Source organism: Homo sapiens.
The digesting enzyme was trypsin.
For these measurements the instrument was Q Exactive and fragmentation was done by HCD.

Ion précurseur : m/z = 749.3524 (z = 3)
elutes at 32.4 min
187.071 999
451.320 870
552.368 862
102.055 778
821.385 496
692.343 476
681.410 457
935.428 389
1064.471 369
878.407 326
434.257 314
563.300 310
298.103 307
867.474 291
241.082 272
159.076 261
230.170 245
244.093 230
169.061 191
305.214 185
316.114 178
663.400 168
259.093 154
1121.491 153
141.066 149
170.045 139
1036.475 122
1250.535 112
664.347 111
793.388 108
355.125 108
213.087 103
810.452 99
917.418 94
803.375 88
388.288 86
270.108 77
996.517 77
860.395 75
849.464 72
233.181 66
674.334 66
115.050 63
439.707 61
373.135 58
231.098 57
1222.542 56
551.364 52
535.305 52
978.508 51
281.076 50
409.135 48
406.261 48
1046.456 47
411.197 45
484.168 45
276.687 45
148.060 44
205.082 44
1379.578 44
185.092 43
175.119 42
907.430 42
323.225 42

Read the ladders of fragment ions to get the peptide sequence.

With m/z 749.3524 and charge 3+, the precursor has a neutral mass of 2245.035 Da.

y ladder (C-terminus first), start = water + proton (19.018):
y1 451.320: +432.302 = K(+304.21)
y2 552.368: +101.048 = T
y3 681.410: +129.042 = E
y4 810.452: +129.042 = E
y5 867.474: +57.022 = G
y6 996.517: +129.043 = E
End of the y ladder to MH+: 1249.53 = a gap that this step does not resolve

Beginning at a proton (1.007), read the b ions from the N-terminus:
b1 434.257: +433.250 = E with the terminal +304.21
b2 563.300: +129.043 = E
b3 692.343: +129.043 = E
b4 821.385: +129.042 = E
b5 878.407: +57.022 = G
b6 935.428: +57.021 = G
b7 1064.471: +129.043 = E
b8 1121.491: +57.020 = G
b9 1250.535: +129.044 = E
b10 1379.578: +129.043 = E

So the match is (+304.21)-EEEEGGEGEEGEETK(+304.21), and its mass works out to 2245.037 Da.

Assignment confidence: 0.99
Peak identities:
451.320 y1
552.368 y2
276.687 y2++
681.410 y3
810.452 y4
867.474 y5
996.517 y6
434.257 b1
563.300 b2
692.343 b3
821.385 b4
878.407 b5
935.428 b6
1064.471 b7
1121.491 b8
1250.535 b9
1379.578 b10
663.400 y3-H2O
849.464 y5-H2O
978.508 y6-H2O
674.334 b3-H2O
803.375 b4-H2O
860.395 b5-H2O
917.418 b6-H2O
1046.456 b7-H2O
406.261 a1
535.305 a2
664.347 a3
793.388 a4
907.430 a6
1036.475 a7
1222.542 a9
115.050 internal GG
159.076 internal EG-CO
169.061 internal EG-H2O
187.071 internal EG
213.087 internal ET-H2O
231.098 internal ET
241.082 internal EE-H2O
244.093 internal EGG
259.093 internal EE
298.103 internal EEG-H2O
316.114 internal EEG
373.135 internal EEGG
102.055 imm(E)
305.214 whole tag